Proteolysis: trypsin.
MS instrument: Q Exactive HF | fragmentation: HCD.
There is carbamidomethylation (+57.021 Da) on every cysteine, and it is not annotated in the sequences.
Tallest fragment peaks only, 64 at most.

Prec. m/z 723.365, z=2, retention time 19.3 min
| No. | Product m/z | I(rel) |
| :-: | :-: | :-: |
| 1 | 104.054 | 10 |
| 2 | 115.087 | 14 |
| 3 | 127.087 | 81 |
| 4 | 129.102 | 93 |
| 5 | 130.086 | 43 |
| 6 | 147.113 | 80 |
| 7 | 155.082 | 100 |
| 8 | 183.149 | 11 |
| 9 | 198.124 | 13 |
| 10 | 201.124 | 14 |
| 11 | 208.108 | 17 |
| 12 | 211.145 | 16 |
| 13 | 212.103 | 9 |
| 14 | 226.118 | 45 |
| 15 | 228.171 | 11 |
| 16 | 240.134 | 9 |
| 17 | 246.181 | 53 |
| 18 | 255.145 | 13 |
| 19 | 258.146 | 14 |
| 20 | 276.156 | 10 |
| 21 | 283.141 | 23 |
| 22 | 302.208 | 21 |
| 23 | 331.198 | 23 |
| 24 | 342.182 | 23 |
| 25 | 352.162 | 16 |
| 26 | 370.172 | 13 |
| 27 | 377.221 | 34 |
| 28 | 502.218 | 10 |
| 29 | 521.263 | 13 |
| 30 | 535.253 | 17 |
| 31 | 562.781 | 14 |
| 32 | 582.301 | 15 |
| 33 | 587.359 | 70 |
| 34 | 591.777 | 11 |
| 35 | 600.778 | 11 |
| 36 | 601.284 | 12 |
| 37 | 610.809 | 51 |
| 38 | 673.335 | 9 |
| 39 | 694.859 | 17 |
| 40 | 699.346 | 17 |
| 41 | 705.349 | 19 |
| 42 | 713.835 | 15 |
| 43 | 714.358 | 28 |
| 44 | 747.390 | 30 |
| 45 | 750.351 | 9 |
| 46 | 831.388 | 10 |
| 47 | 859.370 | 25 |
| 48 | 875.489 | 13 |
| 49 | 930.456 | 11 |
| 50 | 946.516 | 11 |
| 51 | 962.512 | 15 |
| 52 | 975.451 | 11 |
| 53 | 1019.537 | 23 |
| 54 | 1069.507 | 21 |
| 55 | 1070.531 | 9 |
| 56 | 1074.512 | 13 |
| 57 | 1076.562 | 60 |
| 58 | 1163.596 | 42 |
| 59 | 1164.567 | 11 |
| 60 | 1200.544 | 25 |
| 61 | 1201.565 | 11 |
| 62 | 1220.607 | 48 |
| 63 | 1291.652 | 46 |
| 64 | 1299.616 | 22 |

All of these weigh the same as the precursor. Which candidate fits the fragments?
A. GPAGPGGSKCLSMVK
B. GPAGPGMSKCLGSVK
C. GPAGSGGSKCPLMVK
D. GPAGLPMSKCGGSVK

GPAGSGGSKCPLMVK, candidate C. How many b and y ions does each candidate match? 17 for A, 14 for B, 26 for C and 14 for D.

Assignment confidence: firm
What each peak is: b2 at 155.082 | y1-H2O at 129.102 | a2 at 127.087 | y1 at 147.113 | y5 at 587.359 | y10 at 1076.562 | y2 at 246.181 | y12++ at 610.809 | y12 at 1220.607 | y13 at 1291.652 | b3 at 226.118 | y1-NH3 at 130.086 | y11 at 1163.596 | y3 at 377.221 | y6 at 747.390 | precursor-H2O++ at 714.358 | b13 at 1200.544 | b10 at 859.370 | internal PLM at 342.182 | b4 at 283.141 | y9 at 1019.537 | b14 at 1299.616 | b12 at 1069.507 | b12++ at 535.253 | b9 at 699.346 | y14++ at 694.859 | b3-H2O at 208.108 | b5-H2O at 352.162 | internal PL at 211.145 | y8 at 962.512 | y11++ at 582.301 | y7 at 875.489 | b5 at 370.172 | a3 at 198.124 | a4 at 255.145 | b13++ 13C at 601.284 | y2-H2O at 228.171 | internal PL-CO at 183.149 | b13-H2O++ at 591.777 | b13++ at 600.778 | M immonium at 104.054 | internal CPLM at 502.218